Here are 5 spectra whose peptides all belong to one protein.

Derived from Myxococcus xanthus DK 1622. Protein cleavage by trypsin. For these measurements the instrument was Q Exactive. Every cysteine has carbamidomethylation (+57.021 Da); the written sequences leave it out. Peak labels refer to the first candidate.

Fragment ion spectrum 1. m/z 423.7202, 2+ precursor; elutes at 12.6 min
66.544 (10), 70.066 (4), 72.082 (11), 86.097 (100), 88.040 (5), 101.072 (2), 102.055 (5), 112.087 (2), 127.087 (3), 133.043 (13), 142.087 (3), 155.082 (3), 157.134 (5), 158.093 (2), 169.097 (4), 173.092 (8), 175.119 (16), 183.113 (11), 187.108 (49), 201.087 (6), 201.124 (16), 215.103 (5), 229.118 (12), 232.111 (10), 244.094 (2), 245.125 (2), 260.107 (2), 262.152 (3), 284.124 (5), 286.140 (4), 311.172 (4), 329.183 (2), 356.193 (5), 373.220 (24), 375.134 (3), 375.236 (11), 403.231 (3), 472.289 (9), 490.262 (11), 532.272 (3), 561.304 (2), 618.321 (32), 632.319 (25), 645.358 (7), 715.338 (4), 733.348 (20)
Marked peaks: immonium L/I (86.097), immonium D (88.040), immonium R-NH3 (112.087), y1-NH3 (158.093), y1 (175.119), a2 (201.124), b2 (229.118), DGA internal (244.094), y2-NH3 (245.125), y2 (262.152), b3 (286.140), y3 (375.236), y4 (490.262), y5 (561.304), y6 (618.321), y7-H2O (715.338), y7 (733.348)
Rank 1: LDGADLSR (99%)
Likely co-fragmented peptide: DVCVPTR [z=2] - b2 (215.103), y3 (373.220), b3 (375.134), y4 (472.289), y5 (632.319)

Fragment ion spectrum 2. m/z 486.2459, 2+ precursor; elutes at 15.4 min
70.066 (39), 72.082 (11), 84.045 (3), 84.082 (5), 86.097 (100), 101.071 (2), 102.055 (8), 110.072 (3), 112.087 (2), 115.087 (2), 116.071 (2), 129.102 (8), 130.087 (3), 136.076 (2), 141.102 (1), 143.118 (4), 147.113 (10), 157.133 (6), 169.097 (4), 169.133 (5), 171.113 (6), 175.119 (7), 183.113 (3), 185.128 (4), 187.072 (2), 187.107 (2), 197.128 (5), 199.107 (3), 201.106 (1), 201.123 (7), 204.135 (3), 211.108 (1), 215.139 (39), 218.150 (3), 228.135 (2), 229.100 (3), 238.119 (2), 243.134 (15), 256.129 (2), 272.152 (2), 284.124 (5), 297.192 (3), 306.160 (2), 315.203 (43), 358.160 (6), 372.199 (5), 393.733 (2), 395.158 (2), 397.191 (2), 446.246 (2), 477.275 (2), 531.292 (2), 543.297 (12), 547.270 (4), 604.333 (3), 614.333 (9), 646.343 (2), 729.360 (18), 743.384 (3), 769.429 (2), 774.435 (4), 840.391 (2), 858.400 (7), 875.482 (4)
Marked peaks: immonium P (70.066), immonium E-H2O (84.045), immonium K-NH3 (84.082), immonium L/I (86.097), immonium E (102.055), y1-H2O (129.102), y1-NH3 (130.087), AP-CO internal (141.102), y1 (147.113), AP internal (169.097), DA internal (187.072), PM-CO internal (201.106), y2-NH3 (201.123), a2 (215.139), y2 (218.150), PM internal (229.100), b2 (243.134), y5++ (272.152), DAP internal (284.124), y3-H2O (297.192), y3 (315.203), b3 (358.160), APMP internal (397.191), y4 (446.246), y5 (543.297), y6 (614.333), y7 (729.360), y8-H2O (840.391), y8 (858.400)
Rank 1: LEDAPMPAK (99%)

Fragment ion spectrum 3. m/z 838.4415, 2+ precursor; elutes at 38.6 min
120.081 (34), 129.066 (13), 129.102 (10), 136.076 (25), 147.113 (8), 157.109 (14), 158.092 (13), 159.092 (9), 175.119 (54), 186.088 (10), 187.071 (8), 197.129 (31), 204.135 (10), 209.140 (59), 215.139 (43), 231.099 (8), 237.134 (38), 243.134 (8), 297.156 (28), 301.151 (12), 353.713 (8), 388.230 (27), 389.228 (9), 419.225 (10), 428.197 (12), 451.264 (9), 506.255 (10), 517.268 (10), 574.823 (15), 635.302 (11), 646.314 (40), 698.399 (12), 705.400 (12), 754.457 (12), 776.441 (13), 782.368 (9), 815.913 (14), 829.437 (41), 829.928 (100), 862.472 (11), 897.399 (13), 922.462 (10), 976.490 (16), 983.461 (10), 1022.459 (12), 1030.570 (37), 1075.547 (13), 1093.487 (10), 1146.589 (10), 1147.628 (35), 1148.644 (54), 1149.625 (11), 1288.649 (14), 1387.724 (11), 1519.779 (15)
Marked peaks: immonium F (120.081), y1-H2O (157.109), y1-NH3 (158.092), y1 (175.119), y4 (388.230), y5 (517.268), y6 (646.314), precursor-H2O++ (829.437), precursor-NH3++ (829.928), y10 (1022.459), b10 (1030.570), y11 (1093.487), b12 (1288.649), b13 (1387.724), y15 (1519.779)
Rank 1: RTVLLAFGGDEEVGGR (99%)
Likely co-fragmented peptide: EIETYHNLLEGGQEDFESSGAGK [z=3] - y1 (147.113), y2 (204.135), b2 (243.134), y5 (419.225), y6 (506.255), y7 (635.302), y8 (782.368), y9 (897.399)

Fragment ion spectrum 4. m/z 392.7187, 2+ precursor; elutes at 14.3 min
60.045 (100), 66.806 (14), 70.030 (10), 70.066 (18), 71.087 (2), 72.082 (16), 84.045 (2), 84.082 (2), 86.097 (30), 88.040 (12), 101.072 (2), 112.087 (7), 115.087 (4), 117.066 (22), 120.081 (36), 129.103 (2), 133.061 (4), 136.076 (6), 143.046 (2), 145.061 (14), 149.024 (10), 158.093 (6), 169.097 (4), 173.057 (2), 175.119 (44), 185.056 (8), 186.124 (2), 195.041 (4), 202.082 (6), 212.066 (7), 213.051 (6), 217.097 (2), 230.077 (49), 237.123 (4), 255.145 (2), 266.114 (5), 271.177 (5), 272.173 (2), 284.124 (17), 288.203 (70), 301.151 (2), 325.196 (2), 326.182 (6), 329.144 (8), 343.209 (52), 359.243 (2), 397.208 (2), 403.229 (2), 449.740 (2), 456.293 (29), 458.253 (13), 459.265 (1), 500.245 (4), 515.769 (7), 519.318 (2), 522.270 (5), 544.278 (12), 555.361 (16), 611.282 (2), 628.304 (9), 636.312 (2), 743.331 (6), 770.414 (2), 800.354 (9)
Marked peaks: immonium P (70.066), immonium V (72.082), immonium L/I (86.097), a1 (88.040), immonium R-NH3 (112.087), y1-NH3 (158.093), PA internal (169.097), y1 (175.119), a2 (202.082), b2-H2O (212.066), b2-NH3 (213.051), b2 (230.077), a3 (301.151), y3-H2O (325.196), y3-NH3 (326.182), b3 (329.144), y3 (343.209), y4 (456.293), y5 (555.361)
Rank 1: DNVLPAR (95%)

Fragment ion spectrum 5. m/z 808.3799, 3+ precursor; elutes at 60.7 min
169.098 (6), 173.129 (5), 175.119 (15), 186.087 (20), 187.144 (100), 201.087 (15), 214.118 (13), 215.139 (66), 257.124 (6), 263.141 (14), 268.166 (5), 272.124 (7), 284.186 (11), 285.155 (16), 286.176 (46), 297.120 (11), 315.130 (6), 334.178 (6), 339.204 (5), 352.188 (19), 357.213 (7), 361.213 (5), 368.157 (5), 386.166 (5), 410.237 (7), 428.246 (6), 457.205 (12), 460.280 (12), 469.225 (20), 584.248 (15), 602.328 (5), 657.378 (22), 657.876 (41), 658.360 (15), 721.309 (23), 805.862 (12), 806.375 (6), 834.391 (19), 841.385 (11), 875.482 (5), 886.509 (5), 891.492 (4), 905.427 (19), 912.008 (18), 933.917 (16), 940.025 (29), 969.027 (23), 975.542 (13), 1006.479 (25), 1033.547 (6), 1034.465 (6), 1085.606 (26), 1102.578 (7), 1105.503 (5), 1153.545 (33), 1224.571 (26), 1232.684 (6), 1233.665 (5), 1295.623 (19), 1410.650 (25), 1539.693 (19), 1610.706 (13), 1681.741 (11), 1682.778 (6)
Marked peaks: y1 (175.119), GQ internal (186.087), a2 (187.144), AE internal (201.087), AAA internal (214.118), b2 (215.139), GQA internal (257.124), b3-H2O (268.166), AAE internal (272.124), b3 (286.176), EGQ-H2O internal (297.120), EGQ internal (315.130), b4-H2O (339.204), b4 (357.213), AEGQ internal (386.166), b5-H2O (410.237), b5 (428.246), y3 (469.225), y4 (584.248), y5 (721.309), y14++ (805.862), y6 (834.391), y15++ (841.385), y7 (905.427), y17++ (933.917), y8 (1006.479), y9 (1153.545), y10 (1224.571), y11 (1295.623), y12 (1410.650), y13 (1539.693), y14 (1610.706), y15 (1681.741)
Rank 1: TLAAAEGQAAEDAAFTALHDYMR (99%)

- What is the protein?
  Peptidase, M20E (Gly-X carboxypeptidase) subfamily (MXAN_2289, Q1DA13).

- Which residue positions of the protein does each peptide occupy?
  TLAAAEGQAAEDAAFTALHDYMR (60-82), RTVLLAFGGDEEVGGR (180-195), LEDAPMPAK (277-285), DNVLPAR (348-354), LDGADLSR (452-459).

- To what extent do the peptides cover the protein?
  The coverage comes to 63 of 488 residues, or 13%.